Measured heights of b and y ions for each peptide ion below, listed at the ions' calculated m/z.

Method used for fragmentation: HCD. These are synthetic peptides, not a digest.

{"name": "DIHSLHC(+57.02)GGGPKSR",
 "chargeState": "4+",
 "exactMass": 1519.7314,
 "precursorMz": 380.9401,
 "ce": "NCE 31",
 "msms": [[175.119, 186, "y1+"], [229.118, 34, "b2+"], [235.122, 58, "b6+++"], [244.153, 148, "y4++"], [262.151, 327, "y2+"], [272.664, 80, "y5++"], [301.174, 61, "y6++"], [319.156, 316, "y9+++"], [329.685, 302, "y7++"], [352.180, 123, "b6++"], [356.850, 61, "y10+++"], [366.177, 153, "b3+"], [385.861, 233, "y11+++"], [390.246, 162, "y3+"], [409.701, 731, "y8++"], [431.547, 999, "y12+++"], [453.209, 70, "b4+"], [460.706, 58, "b8++"], [478.230, 486, "y9++"], [487.299, 115, "y4+"], [489.217, 52, "b9++"], [517.727, 103, "b10++"], [534.772, 126, "y10++"], [544.320, 78, "y5+"], [566.293, 33, "b5+"], [578.288, 284, "y11++"], [601.342, 151, "y6+"], [658.363, 351, "y7+"], [818.394, 226, "y8+"]]}

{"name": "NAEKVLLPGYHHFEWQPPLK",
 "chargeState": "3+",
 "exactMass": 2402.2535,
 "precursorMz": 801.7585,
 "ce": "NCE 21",
 "msms": [[186.087, 256, "b2+"], [315.130, 179, "b3+"], [443.225, 95, "b4+"], [454.302, 368, "y4+"], [542.293, 282, "b5+"], [591.309, 201, "y9++"], [611.833, 241, "b11++"], [655.377, 201, "b6+"], [659.838, 86, "y10++"], [680.362, 333, "b12++"], [753.896, 140, "b13++"], [768.440, 300, "y6+"], [768.461, 300, "b7+"], [818.407, 999, "y13++"], [818.418, 999, "b14++"], [874.949, 210, "y14++"], [897.483, 120, "y7+"], [911.457, 99, "b15++"], [931.491, 588, "y15++"], [975.487, 282, "b16++"], [981.025, 417, "y16++"], [1044.551, 149, "y8+"], [1045.073, 192, "y17++"]]}

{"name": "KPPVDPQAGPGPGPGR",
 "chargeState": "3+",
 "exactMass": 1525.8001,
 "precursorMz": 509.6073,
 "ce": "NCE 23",
 "msms": [[175.119, 5, "y1+"], [226.155, 21, "b2+"], [242.137, 205, "y5++"], [270.648, 19, "y6++"], [317.682, 20, "b6++"], [319.174, 999, "y7++"], [329.193, 36, "y3+"], [347.685, 398, "y8++"], [381.711, 179, "b7++"], [383.204, 126, "y9++"], [386.215, 36, "y4+"], [417.229, 261, "b8++"], [422.276, 22, "b4+"], [445.740, 304, "b9++"], [483.267, 459, "y5+"], [494.267, 57, "b10++"], [495.759, 172, "y11++"], [522.777, 164, "b11++"], [537.303, 218, "b5+"], [540.289, 194, "y6+"], [553.273, 18, "y12++"], [571.304, 4, "b12++"], [599.814, 15, "b13++"], [637.342, 595, "y7+"], [694.363, 314, "y8+"], [699.860, 16, "y15++"], [762.414, 256, "b7+"], [765.400, 198, "y9+"], [833.452, 211, "b8+"], [890.473, 450, "b9+"], [893.459, 4, "y10+"], [1044.547, 59, "b11+"]]}

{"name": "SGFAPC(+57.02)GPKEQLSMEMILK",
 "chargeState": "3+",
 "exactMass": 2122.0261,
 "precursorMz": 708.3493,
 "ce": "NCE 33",
 "msms": [[145.061, 72, "b2+"], [147.113, 236, "y1+"], [260.197, 254, "y2+"], [292.129, 764, "b3+"], [363.166, 112, "b4+"], [373.281, 64, "y3+"], [504.321, 77, "y4+"], [611.315, 60, "y10++"], [633.364, 85, "y5+"], [723.888, 52, "y12++"], [752.399, 143, "y13++"], [764.404, 83, "y6+"], [832.414, 179, "y14++"], [851.437, 205, "y7+"], [880.941, 999, "y15++"], [916.459, 216, "y16++"], [964.521, 93, "y8+"], [1092.579, 57, "y9+"], [1503.791, 41, "y13+"]]}

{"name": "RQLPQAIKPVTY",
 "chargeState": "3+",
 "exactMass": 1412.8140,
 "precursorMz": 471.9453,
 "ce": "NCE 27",
 "msms": [[182.081, 714, "y1+"], [248.156, 74, "b4++"], [283.129, 266, "y2+"], [285.167, 154, "b2+"], [312.185, 108, "b5++"], [347.703, 73, "b6++"], [360.718, 19, "y6++"], [398.251, 999, "b3+"], [404.245, 21, "b7++"], [460.266, 26, "y8++"], [479.250, 267, "y4+"], [495.304, 47, "b4+"], [508.792, 90, "y9++"], [516.819, 60, "b9++"], [566.353, 191, "b10++"], [607.345, 180, "y5+"], [616.877, 115, "b11++"], [623.362, 288, "b5+"], [694.399, 260, "b6+"], [720.429, 156, "y6+"], [791.466, 284, "y7+"], [807.484, 531, "b7+"], [919.525, 33, "y8+"], [935.578, 136, "b8+"]]}

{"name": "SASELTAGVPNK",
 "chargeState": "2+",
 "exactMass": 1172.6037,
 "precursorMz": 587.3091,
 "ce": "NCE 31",
 "msms": [[147.113, 177, "y1+"], [159.076, 233, "b2+"], [246.108, 82, "b3+"], [261.156, 66, "y2+"], [358.208, 999, "y3+"], [375.151, 100, "b4+"], [457.277, 42, "y4+"], [488.235, 33, "b5+"], [514.298, 194, "y5+"], [585.336, 225, "y6+"], [589.283, 23, "b6+"], [660.320, 30, "b7+"], [686.383, 430, "y7+"], [717.341, 34, "b8+"], [799.467, 197, "y8+"], [928.510, 62, "y9+"], [1015.542, 131, "y10+"]]}

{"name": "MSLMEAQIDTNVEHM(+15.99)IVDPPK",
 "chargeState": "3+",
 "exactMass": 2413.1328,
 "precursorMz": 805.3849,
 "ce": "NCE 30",
 "msms": [[147.113, 90, "y1+"], [171.113, 18, "y3++"], [219.080, 86, "b2+"], [244.166, 152, "y2+"], [332.164, 170, "b3+"], [341.218, 999, "y3+"], [456.245, 19, "y4+"], [698.350, 59, "y12++"], [755.864, 27, "y13++"], [812.406, 61, "y14++"], [876.435, 24, "y15++"], [911.954, 66, "y16++"], [976.475, 71, "y17++"], [1041.995, 83, "y18++"], [1081.535, 64, "y9+"], [1098.537, 25, "y19++"], [1510.721, 34, "y13+"]]}

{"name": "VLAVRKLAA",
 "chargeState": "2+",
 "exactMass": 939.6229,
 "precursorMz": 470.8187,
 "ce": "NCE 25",
 "msms": [[161.092, 182, "y2+"], [213.160, 355, "b2+"], [284.197, 121, "b3+"], [364.742, 320, "y7++"], [390.776, 194, "b7++"], [421.285, 481, "y8++"], [426.295, 133, "b8++"], [558.372, 71, "y5+"], [657.441, 148, "y6+"], [667.461, 79, "b6+"], [728.478, 999, "y7+"], [780.545, 85, "b7+"], [841.562, 125, "y8+"]]}

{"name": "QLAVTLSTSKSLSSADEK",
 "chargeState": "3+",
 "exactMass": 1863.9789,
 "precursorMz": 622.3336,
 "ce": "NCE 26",
 "msms": [[147.113, 60, "y1+"], [242.150, 114, "b2+"], [276.155, 120, "y2+"], [313.187, 70, "b3+"], [576.791, 57, "y11++"], [620.307, 288, "y12++"], [636.284, 136, "y6+"], [676.849, 264, "y13++"], [727.373, 999, "y14++"], [749.368, 45, "y7+"], [776.907, 233, "y15++"], [812.425, 581, "y16++"], [836.400, 142, "y8+"], [868.967, 52, "y17++"], [964.495, 56, "y9+"], [1239.606, 21, "y12+"]]}

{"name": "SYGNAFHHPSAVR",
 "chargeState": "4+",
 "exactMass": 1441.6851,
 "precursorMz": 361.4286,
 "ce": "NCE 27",
 "msms": [[175.119, 279, "y1+"], [251.103, 70, "b2+"], [265.158, 565, "y5++"], [333.688, 197, "y6++"], [345.224, 102, "y3+"], [379.197, 85, "y10+++"], [398.204, 122, "y11+++"], [402.217, 307, "y7++"], [432.257, 339, "y4+"], [475.751, 174, "y8++"], [511.270, 174, "y9++"], [529.309, 999, "y5+"], [568.291, 74, "y10++"], [596.802, 209, "y11++"], [666.368, 371, "y6+"], [803.427, 61, "y7+"]]}